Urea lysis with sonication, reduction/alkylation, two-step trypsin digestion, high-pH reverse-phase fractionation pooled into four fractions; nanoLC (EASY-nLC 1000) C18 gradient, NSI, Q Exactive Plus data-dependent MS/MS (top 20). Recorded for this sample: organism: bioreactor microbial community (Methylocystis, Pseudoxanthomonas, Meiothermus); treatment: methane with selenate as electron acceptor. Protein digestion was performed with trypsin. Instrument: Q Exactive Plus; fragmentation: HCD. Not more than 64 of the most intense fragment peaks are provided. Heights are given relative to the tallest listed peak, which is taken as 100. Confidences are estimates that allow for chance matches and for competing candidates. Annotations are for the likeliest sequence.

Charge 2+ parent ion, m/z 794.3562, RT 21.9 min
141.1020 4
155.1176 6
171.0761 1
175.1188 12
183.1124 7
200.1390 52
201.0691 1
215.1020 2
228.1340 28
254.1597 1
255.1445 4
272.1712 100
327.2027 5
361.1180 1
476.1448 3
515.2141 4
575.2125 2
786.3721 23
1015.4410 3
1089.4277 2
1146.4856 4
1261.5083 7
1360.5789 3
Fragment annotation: y(1) at 175.1188; a(2) at 200.1390; int. VD at 215.1020; b(2) at 228.1340; y(2)-H2O at 254.1597; y(2)-NH3 at 255.1445; y(2) at 272.1712; b(3) at 327.2027; int. DMN at 361.1180; int. DMND at 476.1448; y(7) at 786.3721; y(9) at 1015.4410; y(10) at 1146.4856; y(11) at 1261.5083; y(12) at 1360.5789
Leading candidate: NIVDMNDPSQSDPR
How sure: secure, 99%
Modified residues: none; Formula: C63H102N20O26S; Observed mass: 1586.698 Da; Cleavage: one end was not made by the enzyme; Order taken from the database: N1-I2, N6-D7, P8-D12